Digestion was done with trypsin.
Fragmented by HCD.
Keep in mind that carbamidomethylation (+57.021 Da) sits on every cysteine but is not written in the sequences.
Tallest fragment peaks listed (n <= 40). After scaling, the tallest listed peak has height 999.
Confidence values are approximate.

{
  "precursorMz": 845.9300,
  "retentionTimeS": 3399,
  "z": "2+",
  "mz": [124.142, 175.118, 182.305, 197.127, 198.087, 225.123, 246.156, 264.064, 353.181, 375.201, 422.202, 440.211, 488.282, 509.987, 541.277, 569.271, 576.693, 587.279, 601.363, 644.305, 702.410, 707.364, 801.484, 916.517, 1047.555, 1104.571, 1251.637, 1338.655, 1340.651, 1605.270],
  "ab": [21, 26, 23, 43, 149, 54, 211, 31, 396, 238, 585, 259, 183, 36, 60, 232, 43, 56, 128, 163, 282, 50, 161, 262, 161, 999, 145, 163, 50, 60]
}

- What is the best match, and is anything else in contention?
  (pyro)-QLQSFGMDVTLLEAR (prob. 0.99)

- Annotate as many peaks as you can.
  175.118 (y(1)), 246.156 (y(2)), 375.201 (y(3)), 488.282 (y(4)), 601.363 (y(5)), 702.410 (y(6)), 801.484 (y(7)), 916.517 (y(8)), 1047.555 (y(9)), 1104.571 (y(10)), 1251.637 (y(11)), 1338.655 (y(12)), 225.123 (b(2)), 353.181 (b(3)), 440.211 (b(4)), 587.279 (b(5)), 644.305 (b(6)), 422.202 (b(4)-H2O), 569.271 (b(5)-H2O), 197.127 (a(2))

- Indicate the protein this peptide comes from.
  Lysine-specific histone demethylase 1A (KDM1A, O60341), residues 296 to 310.

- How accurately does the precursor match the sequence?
  The error is +3.5 ppm, given a calculated m/z of 845.9271.

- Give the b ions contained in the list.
  b2, b3, b4, b5 and b6.